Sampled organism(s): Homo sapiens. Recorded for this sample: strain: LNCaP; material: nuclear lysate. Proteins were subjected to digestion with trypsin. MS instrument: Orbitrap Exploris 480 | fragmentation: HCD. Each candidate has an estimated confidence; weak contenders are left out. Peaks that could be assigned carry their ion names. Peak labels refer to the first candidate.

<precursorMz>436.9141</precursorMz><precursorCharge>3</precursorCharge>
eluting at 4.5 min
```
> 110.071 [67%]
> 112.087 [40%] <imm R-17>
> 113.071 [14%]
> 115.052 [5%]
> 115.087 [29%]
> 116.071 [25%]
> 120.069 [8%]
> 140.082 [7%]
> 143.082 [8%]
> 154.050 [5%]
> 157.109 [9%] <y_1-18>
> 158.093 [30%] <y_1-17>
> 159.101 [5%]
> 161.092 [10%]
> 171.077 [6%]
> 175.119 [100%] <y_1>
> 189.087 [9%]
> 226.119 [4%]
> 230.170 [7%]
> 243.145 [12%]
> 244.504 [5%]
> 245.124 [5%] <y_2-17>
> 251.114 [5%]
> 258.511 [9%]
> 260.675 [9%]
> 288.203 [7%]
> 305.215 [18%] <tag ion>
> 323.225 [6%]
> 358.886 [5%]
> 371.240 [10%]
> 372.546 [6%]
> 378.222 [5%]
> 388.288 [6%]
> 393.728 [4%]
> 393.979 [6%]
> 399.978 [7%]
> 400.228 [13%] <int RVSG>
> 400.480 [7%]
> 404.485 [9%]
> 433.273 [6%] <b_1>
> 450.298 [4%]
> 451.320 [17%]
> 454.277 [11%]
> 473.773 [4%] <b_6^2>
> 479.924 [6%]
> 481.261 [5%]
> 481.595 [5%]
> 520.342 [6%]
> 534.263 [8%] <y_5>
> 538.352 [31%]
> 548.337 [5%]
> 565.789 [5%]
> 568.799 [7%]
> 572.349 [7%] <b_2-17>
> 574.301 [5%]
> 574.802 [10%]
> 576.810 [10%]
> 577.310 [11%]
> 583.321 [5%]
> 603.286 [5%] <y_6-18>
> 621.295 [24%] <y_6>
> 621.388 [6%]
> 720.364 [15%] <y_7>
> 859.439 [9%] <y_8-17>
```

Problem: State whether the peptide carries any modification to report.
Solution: Modified: yes (a TMTpro tag on the N-terminus).

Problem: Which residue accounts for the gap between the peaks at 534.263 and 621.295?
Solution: The two peaks differ by 87.032; this matches serine (S), residue mass 87.032.

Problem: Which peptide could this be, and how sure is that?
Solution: [TMTpro]-QRVSGNTSR, probability 0.99